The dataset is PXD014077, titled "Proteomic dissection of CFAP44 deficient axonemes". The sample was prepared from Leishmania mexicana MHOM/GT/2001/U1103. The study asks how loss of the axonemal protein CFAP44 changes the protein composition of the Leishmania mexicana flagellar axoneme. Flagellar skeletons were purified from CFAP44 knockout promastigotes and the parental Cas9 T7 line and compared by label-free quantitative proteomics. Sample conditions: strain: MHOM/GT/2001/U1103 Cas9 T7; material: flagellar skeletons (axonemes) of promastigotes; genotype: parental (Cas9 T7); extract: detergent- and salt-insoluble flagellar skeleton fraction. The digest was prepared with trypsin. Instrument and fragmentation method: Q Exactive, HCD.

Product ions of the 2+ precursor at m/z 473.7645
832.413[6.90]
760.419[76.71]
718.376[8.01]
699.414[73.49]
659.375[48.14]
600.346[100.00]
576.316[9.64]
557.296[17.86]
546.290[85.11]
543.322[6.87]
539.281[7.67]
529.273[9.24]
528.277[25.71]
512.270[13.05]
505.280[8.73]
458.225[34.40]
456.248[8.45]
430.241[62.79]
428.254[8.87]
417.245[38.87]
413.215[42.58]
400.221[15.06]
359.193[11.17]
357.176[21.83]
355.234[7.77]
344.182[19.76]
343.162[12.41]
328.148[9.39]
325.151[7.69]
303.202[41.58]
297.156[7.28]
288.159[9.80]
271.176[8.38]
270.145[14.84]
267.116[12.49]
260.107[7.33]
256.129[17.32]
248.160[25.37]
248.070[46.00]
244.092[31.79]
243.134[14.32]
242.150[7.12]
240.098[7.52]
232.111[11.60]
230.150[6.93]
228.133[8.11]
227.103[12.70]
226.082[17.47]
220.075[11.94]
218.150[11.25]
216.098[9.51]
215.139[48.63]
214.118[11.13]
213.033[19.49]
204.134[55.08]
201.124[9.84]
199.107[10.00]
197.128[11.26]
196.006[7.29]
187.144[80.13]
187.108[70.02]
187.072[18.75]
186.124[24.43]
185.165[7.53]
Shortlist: {"SVTLENVGK": "near certain, 99%"}
Chemical formula: C40H71N11O15 | Mass error: +1.4 ppm | Intensity explained: 41% | Backbone bonds with an ion: 6 of 8 | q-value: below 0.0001 | Source protein: NAD-specific glutamate dehydrogenase (LMXM_15_1010, E9AQA0) | Location: 776-784 | Order not fixed by the main ion series: S1-V2, G8-K9
Fragment ions:
y2-H2O: 186.12
b2: 187.11
y2: 204.13
b3-H2O: 270.15
y3: 303.20
ENV-H2O internal: 325.15
ENV internal: 343.16
TLE internal: 344.18
LEN internal: 357.18
y4-NH3: 400.22
y4: 417.25
LENV internal: 456.25
TLEN internal: 458.23
b5-H2O: 512.27
y5-H2O: 528.28
y5: 546.29
y6: 659.38
y7: 760.42